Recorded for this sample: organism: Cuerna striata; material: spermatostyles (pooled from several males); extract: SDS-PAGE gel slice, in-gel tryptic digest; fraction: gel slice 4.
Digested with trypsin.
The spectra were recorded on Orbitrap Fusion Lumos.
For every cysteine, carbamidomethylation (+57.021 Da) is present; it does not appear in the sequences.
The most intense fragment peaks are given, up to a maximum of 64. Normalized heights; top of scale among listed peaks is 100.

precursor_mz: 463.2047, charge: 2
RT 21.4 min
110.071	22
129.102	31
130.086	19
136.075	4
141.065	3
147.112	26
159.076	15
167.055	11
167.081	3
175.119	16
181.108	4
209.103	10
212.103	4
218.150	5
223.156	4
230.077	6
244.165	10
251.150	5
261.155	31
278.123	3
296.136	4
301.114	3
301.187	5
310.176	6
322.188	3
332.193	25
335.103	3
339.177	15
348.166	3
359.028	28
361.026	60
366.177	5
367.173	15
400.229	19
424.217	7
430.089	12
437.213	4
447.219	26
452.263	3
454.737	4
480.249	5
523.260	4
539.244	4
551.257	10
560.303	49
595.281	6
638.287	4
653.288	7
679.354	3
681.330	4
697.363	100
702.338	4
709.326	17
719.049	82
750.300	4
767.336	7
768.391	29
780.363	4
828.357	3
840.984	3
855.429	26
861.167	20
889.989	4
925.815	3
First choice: SANNDNYK
Estimated probability: 0.90
Chemical formula: C37H56N12O16; Monoisotopic mass: 924.3937 Da; Precursor error: +1.2 ppm; Share of listed intensity explained: 15%; Bond coverage: 6 of 7; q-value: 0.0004; Protein match: Uncharacterized protein (g.17744, A0A1B6F1K6); Protein positions: 110-117; Order taken from the database: S1-A2
Ions assigned: 129.102 -> y1-H2O; 130.086 -> y1-NH3; 136.075 -> imm(Y); 141.065 -> b2-H2O; 147.112 -> y1; 159.076 -> b2; 310.176 -> y2; 424.217 -> y3; 539.244 -> y4; 653.288 -> y5; 750.300 -> y6-NH3; 767.336 -> y6
Probable second peptide in the scan: ASAHLDGGAK [z=2] - 218.150 -> y2; 332.193 -> y4; 367.173 -> b4; 447.219 -> y5; 560.303 -> y6; 595.281 -> b6; 697.363 -> y7; 709.326 -> b8; 780.363 -> b9; 855.429 -> y9